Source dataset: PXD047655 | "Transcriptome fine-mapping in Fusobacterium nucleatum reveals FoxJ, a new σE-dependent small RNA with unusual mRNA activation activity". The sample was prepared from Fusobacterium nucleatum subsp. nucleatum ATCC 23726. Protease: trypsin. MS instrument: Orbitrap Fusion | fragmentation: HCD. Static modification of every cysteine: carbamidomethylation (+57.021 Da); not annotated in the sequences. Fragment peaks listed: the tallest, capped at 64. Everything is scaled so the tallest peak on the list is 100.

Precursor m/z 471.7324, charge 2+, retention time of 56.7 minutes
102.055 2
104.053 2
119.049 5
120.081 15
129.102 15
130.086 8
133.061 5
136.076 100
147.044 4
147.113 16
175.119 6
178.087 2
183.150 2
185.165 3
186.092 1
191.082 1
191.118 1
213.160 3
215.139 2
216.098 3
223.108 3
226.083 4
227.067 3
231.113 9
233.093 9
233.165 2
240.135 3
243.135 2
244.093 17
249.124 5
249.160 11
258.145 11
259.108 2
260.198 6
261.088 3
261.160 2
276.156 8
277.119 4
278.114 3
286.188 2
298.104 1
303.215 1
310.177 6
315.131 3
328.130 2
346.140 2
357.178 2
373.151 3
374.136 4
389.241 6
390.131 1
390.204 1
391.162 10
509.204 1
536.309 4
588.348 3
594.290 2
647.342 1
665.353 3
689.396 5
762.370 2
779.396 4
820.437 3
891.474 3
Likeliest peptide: YNEFLEK 0.99
Elemental formula: C44H63N9O14; Theoretical neutral mass: 941.4494 Da; Intensity explained: 68%; Bonds covered: 6 of 6; From protein: Cytidylate kinase (cmk, Q8RII8); Residues: 153-159; Measured neutral mass: 941.450 Da; Residues the ladder does not order: none
Ions assigned: imm Y = 136.076 | internal NE = 244.093 | y1 = 147.113 | y1-H2O = 129.102 | imm F = 120.081 | y2-H2O = 258.145 | internal NEF = 391.162 | y1-NH3 = 130.086 | y2 = 276.156 | y3 = 389.241 | internal EF-CO = 249.124 | y4 = 536.309 | internal EF = 277.119 | y6 = 779.396 | internal NE-H2O = 226.083 | b2-NH3 = 261.088 | b2 = 278.114 | y5 = 665.353 | internal NEF-H2O = 373.151 | internal NE-CO = 216.098 | y6-NH3 = 762.370 | internal LE = 243.135 | internal EF-H2O = 259.108 | internal FL-CO = 233.165 | imm E = 102.055 | internal FL = 261.160 | internal LE-CO = 215.139 | y6++ = 390.204 | y5-H2O = 647.342 | b3-NH3 = 390.131